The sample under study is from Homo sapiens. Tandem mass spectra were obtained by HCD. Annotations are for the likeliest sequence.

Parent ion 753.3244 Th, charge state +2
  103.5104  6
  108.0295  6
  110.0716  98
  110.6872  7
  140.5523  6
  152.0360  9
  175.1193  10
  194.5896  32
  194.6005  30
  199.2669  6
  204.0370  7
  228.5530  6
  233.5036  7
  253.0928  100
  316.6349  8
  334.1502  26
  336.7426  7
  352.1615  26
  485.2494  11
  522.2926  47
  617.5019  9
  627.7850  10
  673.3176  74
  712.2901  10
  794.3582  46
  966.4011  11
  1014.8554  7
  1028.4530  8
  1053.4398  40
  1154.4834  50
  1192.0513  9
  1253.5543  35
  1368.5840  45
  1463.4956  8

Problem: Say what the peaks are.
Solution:
110.0716	imm(H)
175.1193	y1
253.0928	b2
334.1502	b3-18
352.1615	b3
485.2494	y3
712.2901	b7
794.3582	y6
966.4011	y8
1053.4398	y9
1154.4834	y10
1253.5543	y11
1368.5840	y12

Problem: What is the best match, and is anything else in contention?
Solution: HDVTSGDHGDYFR
ID confidence: almost certain
Alternatives: none in contention

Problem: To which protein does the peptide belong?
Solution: Carboxypeptidase N catalytic chain (CPN1, P15169), residues 366 to 378.

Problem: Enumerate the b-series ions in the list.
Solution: b2, b3 and b7.

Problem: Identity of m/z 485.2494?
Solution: m/z 485.2494, ion y3, the last 3 residues (YFR), charge 1+.

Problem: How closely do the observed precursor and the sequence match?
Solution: Error +0.7 ppm vs. calculated m/z 753.3238.